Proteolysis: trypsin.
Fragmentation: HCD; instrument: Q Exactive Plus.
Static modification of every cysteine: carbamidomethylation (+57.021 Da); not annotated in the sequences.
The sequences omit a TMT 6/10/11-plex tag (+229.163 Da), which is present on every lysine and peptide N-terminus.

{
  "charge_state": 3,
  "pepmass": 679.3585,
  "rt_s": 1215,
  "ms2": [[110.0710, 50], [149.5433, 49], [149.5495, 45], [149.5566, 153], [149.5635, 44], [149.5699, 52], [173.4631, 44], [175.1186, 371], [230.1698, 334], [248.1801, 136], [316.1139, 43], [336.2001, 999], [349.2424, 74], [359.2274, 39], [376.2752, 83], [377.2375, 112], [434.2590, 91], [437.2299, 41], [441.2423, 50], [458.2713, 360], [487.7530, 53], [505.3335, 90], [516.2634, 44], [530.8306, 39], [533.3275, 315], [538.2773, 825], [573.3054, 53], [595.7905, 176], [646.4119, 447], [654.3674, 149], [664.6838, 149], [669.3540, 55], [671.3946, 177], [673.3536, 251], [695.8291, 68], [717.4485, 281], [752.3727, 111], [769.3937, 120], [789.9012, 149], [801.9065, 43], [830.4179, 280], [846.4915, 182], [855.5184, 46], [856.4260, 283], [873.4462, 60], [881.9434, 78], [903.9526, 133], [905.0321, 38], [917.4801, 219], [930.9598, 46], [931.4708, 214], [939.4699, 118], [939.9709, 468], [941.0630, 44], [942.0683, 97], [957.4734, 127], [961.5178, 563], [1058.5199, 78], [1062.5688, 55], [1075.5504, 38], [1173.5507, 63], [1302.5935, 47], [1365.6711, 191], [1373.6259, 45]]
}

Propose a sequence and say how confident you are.
FGVLAEDTTSDGRPSVR (high)

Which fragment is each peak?
175.12 = y1, 458.27 = y4, 671.39 = y6, 336.20 = y6++, 873.45 = y8, 437.23 = y8++, 487.75 = y9++, 1075.55 = y10, 538.28 = y10++, 595.79 = y11++, 695.83 = y13++, 752.37 = y14++, 801.91 = y15++, 830.42 = y16++, 377.24 = b1, 434.26 = b2, 533.33 = b3, 646.41 = b4, 717.45 = b5, 846.49 = b6, 961.52 = b7, 1062.57 = b8, 1365.67 = b11, 789.90 = b13++, 881.94 = b15++, 931.47 = b16++, 441.24 = y4-NH3, 654.37 = y6-NH3, 769.39 = y7-NH3, 856.43 = y8-NH3, 957.47 = y9-NH3, 1058.52 = y10-NH3, 1173.55 = y11-NH3, 1302.59 = y12-NH3, 1373.63 = y13-NH3, 349.24 = a1, 505.33 = a3, 673.35 = precursor-H2O+++, 316.11 = int. AED, 230.17 = tag ion